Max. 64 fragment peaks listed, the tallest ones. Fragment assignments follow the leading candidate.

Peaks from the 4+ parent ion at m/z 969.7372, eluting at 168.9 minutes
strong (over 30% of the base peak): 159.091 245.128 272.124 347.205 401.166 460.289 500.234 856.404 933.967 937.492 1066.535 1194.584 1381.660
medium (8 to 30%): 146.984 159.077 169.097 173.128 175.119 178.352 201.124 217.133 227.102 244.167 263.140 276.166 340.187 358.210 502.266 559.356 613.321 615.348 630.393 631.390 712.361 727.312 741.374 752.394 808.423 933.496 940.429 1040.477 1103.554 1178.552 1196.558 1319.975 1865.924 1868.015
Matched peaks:
y1 +R	175.119
y2 +T	276.166
y3 +A	347.205
y4 +L	460.289
y5 +V	559.356
y6 +A	630.393
y8 +C(+57.02)F	937.492
y9 +E	1066.535
y10 +Q	1194.584
y15	1865.924
b2 +(+57.02)-VD	272.124
b3 +E	401.166
b4 +V	500.234
b5 +L	613.321
b6 +Q	741.374
b7 +D	856.404
internal PF-CO	217.133
internal PE	227.102
internal PF	245.128
internal PEL	340.187
internal LPF	358.210
W immonium	159.091
Call: (+57.02)-VDEVLQDLLNC(+57.02)LDSPELPFLQWQEC(+57.02)FAVLATR - tentative, 40%

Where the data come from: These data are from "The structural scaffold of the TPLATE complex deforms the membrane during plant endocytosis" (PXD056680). Taxon: Arabidopsis thaliana. Proteolysis: trypsin.